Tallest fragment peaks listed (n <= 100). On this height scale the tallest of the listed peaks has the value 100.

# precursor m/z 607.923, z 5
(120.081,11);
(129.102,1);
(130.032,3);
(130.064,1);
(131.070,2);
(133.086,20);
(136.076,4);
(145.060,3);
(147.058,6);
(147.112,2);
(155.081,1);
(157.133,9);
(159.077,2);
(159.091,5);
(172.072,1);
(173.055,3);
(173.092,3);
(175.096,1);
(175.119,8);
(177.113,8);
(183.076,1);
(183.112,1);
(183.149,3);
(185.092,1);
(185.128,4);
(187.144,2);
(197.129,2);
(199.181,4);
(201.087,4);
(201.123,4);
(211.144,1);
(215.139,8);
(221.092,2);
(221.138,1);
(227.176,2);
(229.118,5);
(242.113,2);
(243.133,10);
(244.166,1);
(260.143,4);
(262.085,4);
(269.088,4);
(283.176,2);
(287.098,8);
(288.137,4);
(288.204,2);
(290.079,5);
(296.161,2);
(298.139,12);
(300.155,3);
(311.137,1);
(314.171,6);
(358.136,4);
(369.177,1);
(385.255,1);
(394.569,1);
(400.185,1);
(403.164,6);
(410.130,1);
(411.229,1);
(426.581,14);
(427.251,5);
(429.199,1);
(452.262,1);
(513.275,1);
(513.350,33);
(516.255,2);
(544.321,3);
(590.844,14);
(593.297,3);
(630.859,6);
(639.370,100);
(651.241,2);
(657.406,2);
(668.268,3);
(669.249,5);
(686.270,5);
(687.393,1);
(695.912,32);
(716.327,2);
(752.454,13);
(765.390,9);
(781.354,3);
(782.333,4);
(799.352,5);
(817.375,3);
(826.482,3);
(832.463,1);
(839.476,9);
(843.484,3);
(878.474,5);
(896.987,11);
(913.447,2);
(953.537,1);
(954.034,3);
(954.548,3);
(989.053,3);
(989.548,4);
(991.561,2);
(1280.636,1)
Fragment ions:
- a2, 145.060
- internal AL-CO, 157.133
- internal AS, 159.077
- internal GN, 172.072
- b2, 173.055
- internal EA-CO, 173.092
- y1, 175.119
- internal EA-H2O, 183.076
- internal LP-CO, 183.149
- internal AL, 185.128
- internal TL-CO, 187.144
- internal TL-H2O, 197.129
- internal LL-CO, 199.181
- internal EA, 201.087
- internal LD-CO, 201.123
- internal LP, 211.144
- internal TL, 215.139
- internal LL, 227.176
- internal LD, 229.118
- internal LE, 243.133
- internal C(pam)I-CO, 260.143
- internal DC(pam)-CO, 262.085
- b3-H2O, 269.088
- b3, 287.098
- internal C(pam)I, 288.137
- y2, 288.204
- internal DC(pam), 290.079
- internal PPT, 296.161
- internal ALD, 300.155
- internal LEA, 314.171
- b4, 358.136
- y3, 385.255
- internal LDC(pam), 403.164
- y11^3, 426.581
- internal EALD, 429.199
- internal PPTR, 452.262
- y4, 513.350
- y10^2, 590.844
- y11-NH3^2, 630.859
- y11^2, 639.370
- b8-H2O, 686.270
- y12-NH3^2, 687.393
- y12^2, 695.912
- y13^2, 752.454
- b9-H2O, 799.352
- b9, 817.375
- y7, 826.482
- y14^2, 839.476
- y15^2, 896.987
- y16^2, 953.537
- y17^2, 989.053
- y17^2 13C, 989.548
Best match: DGNASGTTLLEALDC(pam)ILPPTRPTDKPLR, high
Modifications: propionamide on C15
Monoisotopic mass: 3034.5757 Da
Intensity explained: 71%
Bond coverage: 17 of 27

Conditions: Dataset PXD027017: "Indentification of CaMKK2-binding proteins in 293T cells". The origin of the sample is Homo sapiens. For digestion, trypsin was used. Instrument and fragmentation method: Q Exactive, HCD.